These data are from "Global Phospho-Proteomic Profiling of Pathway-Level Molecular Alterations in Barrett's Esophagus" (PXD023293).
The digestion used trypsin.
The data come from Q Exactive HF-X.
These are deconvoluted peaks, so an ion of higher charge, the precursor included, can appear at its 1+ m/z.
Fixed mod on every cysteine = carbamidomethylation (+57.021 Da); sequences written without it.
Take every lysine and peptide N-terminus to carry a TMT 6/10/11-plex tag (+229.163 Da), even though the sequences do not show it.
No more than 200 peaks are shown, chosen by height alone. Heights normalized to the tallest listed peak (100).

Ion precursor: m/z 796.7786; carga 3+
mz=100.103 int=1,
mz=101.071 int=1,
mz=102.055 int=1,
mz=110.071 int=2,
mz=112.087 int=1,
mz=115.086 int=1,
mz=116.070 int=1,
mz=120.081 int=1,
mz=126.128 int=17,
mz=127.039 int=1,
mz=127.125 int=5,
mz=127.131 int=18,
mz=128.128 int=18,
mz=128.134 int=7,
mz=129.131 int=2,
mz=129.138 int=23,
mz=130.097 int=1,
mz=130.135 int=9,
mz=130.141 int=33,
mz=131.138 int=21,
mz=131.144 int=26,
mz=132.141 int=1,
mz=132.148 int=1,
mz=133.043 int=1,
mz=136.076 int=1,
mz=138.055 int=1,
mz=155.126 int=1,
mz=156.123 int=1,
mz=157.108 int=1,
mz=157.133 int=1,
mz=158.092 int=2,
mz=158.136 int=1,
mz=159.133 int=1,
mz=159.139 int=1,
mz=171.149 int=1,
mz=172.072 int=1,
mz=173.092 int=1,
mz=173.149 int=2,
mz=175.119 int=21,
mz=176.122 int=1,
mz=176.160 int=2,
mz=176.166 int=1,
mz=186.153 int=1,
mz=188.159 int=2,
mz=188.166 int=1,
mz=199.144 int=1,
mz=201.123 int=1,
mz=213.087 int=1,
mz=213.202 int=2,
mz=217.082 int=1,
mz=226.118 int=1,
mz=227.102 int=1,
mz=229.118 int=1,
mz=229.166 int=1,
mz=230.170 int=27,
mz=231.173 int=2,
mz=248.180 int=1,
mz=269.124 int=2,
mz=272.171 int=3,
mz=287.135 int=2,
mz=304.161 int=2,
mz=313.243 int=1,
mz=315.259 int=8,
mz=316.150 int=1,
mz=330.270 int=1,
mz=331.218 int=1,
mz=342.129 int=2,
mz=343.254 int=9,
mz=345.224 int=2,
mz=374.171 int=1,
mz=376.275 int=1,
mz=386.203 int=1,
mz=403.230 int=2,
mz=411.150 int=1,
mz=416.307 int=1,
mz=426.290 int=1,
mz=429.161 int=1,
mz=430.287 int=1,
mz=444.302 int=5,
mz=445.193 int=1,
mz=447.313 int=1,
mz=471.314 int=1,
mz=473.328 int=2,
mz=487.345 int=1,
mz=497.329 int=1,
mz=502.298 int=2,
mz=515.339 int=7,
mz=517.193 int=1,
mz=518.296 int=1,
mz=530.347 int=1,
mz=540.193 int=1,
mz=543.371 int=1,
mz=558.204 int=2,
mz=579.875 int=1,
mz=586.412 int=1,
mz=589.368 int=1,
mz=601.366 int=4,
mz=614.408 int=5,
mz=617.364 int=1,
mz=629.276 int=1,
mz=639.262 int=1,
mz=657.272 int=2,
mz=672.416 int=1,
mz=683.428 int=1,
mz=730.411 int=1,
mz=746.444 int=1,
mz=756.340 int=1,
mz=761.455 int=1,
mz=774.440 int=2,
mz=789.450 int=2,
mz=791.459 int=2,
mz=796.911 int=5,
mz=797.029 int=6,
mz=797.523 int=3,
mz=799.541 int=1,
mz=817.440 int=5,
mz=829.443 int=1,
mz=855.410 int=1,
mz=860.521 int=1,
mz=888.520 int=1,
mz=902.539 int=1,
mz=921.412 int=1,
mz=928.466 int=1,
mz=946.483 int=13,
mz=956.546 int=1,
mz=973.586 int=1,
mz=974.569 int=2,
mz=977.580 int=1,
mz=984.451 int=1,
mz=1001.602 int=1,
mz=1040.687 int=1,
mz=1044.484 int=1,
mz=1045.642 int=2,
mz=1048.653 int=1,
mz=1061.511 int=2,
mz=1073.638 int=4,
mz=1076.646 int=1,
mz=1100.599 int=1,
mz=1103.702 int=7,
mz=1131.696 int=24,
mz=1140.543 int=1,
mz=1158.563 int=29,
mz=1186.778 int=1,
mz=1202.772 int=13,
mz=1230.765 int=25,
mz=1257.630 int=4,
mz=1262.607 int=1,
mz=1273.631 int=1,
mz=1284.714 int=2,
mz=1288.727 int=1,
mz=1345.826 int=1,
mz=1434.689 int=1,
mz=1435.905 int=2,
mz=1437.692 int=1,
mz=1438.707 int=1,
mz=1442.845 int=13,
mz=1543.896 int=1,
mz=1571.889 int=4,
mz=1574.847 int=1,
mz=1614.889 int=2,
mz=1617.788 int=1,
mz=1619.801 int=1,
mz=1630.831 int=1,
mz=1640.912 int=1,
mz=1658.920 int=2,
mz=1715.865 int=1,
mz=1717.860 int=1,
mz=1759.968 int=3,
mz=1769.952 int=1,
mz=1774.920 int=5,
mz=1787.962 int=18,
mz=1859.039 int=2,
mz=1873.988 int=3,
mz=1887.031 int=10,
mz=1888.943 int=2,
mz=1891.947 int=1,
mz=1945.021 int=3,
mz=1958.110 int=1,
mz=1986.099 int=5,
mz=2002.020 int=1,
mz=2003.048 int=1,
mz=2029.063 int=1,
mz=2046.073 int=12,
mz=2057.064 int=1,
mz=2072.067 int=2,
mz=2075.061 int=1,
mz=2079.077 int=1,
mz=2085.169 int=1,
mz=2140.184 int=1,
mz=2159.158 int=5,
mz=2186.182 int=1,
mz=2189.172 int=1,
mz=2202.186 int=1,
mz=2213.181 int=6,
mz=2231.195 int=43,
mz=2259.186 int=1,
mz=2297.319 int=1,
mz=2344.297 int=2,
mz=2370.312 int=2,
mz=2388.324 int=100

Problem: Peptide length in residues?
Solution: 17 residues long.

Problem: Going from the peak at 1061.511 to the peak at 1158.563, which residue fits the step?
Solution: It works out to 97.052, which fits proline (P) (residue mass 97.053).

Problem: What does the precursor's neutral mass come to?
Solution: Evaluating 3 × (m/z − 1.00728) gives 2387.314 Da.

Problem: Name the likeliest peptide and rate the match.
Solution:
  ITAVCKVPDESEVVVER	0.99

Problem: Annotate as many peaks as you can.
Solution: parent (2388.324), tag reporter (130.141), y10 (1158.563), tag ion (230.170), tag reporter (131.144), b7 (1230.765), b6 (1131.696), tag reporter (129.138), tag reporter (131.138), y1 (175.119), tag reporter (127.131), tag reporter (128.128), b12 (1787.962), tag reporter (126.128), a7 (1202.772), b9 (1442.845), y8 (946.483), y16 (2046.073), b13 (1887.031), b1 (343.254), tag reporter (130.135), a1 (315.259), tag reporter (128.134), b3 (515.339), a6 (1103.702), y13 (1774.920), b4 (614.408), b14 (1986.099), tag reporter (127.125), y7 (817.440), b2 (444.302), y11 (1257.630), y5 (601.366), b10 (1571.889), y15 (1945.021), y14 (1873.988), a12 (1759.968), b11 (1658.920), b5 (774.440), y2-NH3 (287.135), y3 (403.230), int. PDESE (558.204), y9 (1061.511), int. PDESEV (657.272), y1-NH3 (158.092), y4 (502.298), int. PDE (342.129), tag ion iso1 (231.173), a13 (1859.039), y2 (304.161), y12 (1614.889), tag reporter (129.131), int. EV (229.118), y8-H2O (928.466), b12-H2O (1769.952), y3-NH3 (386.203), Imm-R-NH3 (112.087), b15 (2085.169), b11-H2O (1640.912), y1 iso1 (176.122), y6 (730.411), Imm-E (102.055), int. PD (213.087), a3 (487.345), a4 (586.412), int. PDES (429.161), y10-H2O (1140.543), int. VV (199.144), int. VCK (617.364), Imm-C(cam) (133.043), int. EV-CO (201.123), tag reporter iso1 (132.148), tag reporter iso1 (132.141), y1-H2O (157.108), int. TA (173.092), int. CK (518.296), a10 (1543.896), int. ESEV (445.193), int. VV-CO (171.149), int. SEV (316.150), y9-NH3 (1044.484), int. ES (217.082), a5 (746.444), b3-H2O (497.329), y16-NH3 (2029.063), a14 (1958.110), a2 (416.307), b2-H2O (426.290)

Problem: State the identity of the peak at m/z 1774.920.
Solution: The ion observed at m/z 1774.920 is y13. It represents the last 13 residues (CKVPDESEVVVER), charge 1+.

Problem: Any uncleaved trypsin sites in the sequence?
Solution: The enzyme failed to cut after K6, giving a count of 1.